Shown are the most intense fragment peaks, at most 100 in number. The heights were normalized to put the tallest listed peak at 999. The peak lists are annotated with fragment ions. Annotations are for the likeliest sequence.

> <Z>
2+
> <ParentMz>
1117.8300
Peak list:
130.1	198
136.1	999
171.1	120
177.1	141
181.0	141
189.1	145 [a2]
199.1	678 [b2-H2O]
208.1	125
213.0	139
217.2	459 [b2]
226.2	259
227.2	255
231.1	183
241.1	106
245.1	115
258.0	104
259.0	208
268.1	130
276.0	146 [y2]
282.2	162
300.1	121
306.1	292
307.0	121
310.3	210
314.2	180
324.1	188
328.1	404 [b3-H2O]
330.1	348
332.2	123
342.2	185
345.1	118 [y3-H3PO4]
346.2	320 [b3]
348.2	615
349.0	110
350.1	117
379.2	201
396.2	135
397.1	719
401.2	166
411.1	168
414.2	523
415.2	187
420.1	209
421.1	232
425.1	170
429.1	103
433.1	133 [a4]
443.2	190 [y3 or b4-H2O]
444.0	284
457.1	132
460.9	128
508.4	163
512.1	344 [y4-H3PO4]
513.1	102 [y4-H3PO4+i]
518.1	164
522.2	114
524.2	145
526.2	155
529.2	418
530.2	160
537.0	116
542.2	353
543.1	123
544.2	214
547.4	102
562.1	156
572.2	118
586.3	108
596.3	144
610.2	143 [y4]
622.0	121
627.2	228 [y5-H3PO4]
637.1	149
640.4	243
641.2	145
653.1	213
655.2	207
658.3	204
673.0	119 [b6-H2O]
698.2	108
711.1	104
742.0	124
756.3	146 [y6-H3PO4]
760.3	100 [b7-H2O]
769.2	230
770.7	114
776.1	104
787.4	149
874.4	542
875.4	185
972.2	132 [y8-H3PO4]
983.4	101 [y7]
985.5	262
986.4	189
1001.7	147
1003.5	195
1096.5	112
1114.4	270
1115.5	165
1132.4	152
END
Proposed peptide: ESEDDDSEEESEEDS(+79.97)S(+79.97)EK [60%]; alternatively ESEDDDSEEES(+79.97)EEDSS(+79.97)EK [25%]; alternatively ESEDDDSEEES(+79.97)EEDS(+79.97)SEK [5%]; alternatively ESEDDDS(+79.97)EEESEEDSS(+79.97)EK [5%]
Taxon: Mus musculus

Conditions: Source species: Mus musculus. Spectra were acquired on Orbitrap Fusion Lumos. MS2 resolution: low (0.5 m/z tolerance).